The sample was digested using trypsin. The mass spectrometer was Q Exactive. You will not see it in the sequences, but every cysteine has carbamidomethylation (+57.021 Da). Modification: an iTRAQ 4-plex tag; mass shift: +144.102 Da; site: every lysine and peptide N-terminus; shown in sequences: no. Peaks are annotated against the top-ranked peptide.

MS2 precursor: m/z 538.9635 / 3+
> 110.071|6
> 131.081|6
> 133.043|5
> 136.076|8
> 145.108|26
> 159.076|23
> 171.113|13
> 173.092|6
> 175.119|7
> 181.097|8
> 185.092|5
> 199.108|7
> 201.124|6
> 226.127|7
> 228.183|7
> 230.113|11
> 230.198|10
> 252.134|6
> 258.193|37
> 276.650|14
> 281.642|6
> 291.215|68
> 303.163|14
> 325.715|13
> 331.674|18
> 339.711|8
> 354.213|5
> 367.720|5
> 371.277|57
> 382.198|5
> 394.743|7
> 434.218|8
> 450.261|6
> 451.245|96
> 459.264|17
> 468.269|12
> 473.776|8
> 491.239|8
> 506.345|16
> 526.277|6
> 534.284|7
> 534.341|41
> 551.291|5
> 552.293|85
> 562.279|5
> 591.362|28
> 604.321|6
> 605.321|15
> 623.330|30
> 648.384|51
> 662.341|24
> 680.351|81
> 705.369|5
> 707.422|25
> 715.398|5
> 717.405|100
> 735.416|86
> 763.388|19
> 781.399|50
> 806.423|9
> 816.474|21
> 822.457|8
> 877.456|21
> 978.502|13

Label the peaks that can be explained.
291.215,y1+
451.245,y2+
226.127,y2++
552.293,y3+
276.650,y3++
623.330,y4+
680.351,y5+
781.399,y6+
258.193,b1+
371.277,b2+
534.341,b3+
591.362,b4+
648.384,b5+
735.416,b6+
434.218,y2-NH3+
534.284,y3-H2O+
605.321,y4-H2O+
303.163,y4-H2O++
662.341,y5-H2O+
331.674,y5-H2O++
763.388,y6-H2O+
382.198,y6-H2O++
717.405,b6-H2O+
816.474,b7-H2O+
230.198,a1+
506.345,a3+
707.422,a6+
131.081,internal-TG-CO
159.076,internal-TG
173.092,internal-AT
201.124,internal-VT
230.113,internal-TGA
133.043,immonium C(cam)
136.076,immonium Y
145.108,tag ion

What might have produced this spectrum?
IIYGGSVTGATCK [very high]

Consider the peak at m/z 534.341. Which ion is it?
Peak m/z 534.341 -> b3+: the first 3 residues (IIY), charge 1+.